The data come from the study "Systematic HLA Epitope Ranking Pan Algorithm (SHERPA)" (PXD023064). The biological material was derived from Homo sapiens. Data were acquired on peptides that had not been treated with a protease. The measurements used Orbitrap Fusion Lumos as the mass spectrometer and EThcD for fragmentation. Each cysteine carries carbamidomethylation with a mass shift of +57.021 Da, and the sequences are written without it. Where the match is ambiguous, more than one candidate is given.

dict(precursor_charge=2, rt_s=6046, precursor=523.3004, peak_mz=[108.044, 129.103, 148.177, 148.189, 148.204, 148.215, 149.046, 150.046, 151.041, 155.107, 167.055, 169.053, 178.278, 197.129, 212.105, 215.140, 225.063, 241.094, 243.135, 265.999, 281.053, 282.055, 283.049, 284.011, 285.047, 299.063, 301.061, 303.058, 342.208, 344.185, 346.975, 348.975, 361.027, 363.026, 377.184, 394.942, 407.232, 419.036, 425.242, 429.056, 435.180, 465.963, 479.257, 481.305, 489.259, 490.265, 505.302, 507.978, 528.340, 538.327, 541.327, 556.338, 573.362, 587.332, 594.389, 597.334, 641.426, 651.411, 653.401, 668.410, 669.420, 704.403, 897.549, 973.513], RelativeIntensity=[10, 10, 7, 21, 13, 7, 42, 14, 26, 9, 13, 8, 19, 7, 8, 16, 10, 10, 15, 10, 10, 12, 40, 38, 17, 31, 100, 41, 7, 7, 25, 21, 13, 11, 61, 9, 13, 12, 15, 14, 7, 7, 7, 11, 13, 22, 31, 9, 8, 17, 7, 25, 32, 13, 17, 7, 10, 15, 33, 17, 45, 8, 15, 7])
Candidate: ELVTIIPNF
ID confidence: 99%
Formula: C50H80N10O14; Precursor mass error: +0.7 ppm; Intensity explained: 28%; Cleavages seen: 6 of 8; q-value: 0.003; Organism: Homo sapiens; Neutral mass: 1044.586 Da
Fragment ions: y3 (377.18), b6 (669.42), c5 (573.36), b5 (556.34), y4 (490.27), b5-H2O (538.33), a2 (215.14), b2 (243.14), b4-H2O (425.24), c8 (897.55), b6-H2O (651.41), z5 (587.33), a6 (641.43), y6 (704.40), a5 (528.34), b3 (342.21)